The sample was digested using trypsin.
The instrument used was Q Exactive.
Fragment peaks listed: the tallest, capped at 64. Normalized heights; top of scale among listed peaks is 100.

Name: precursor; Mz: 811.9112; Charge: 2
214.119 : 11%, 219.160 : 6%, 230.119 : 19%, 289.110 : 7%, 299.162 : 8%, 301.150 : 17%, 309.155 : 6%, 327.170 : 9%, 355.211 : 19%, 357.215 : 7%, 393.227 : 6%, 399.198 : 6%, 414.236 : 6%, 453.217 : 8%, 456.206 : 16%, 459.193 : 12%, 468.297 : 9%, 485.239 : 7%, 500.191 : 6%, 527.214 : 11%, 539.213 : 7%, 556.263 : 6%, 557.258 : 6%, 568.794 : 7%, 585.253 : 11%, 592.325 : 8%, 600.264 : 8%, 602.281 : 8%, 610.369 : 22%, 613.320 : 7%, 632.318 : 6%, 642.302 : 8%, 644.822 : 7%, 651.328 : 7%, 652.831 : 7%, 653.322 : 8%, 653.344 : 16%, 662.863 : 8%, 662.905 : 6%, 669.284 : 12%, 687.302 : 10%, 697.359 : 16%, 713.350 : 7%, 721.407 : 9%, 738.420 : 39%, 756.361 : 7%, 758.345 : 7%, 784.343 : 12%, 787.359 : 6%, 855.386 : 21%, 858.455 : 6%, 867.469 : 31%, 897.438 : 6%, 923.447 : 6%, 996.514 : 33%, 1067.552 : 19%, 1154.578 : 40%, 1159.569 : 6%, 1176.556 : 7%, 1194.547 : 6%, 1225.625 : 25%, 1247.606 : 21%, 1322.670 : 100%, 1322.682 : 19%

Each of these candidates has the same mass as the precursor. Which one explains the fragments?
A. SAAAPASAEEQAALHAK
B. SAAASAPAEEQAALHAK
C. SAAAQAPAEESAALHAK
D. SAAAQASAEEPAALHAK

Answer: A
Looking at matched b and y ions, we get 15 for A, 12 for B, 6 for C and 7 for D.

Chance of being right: 99%
Identified fragments:
ion	m/z
internal-AAA	214.119
b4	301.150
internal-APAS	327.170
y3	355.211
internal-AALH	393.227
y4	468.297
b7	556.263
y11-H2O²⁺	568.794
internal-PASAEE	585.253
y6	610.369
y12²⁺	613.320
y13-H2O²⁺	652.831
y13-NH3²⁺	653.322
y14²⁺	697.359
y7-NH3	721.407
y7	738.420
b9	756.361
y8	867.469
y9	996.514
y10	1067.552
y11	1154.578
y12	1225.625
y13	1322.670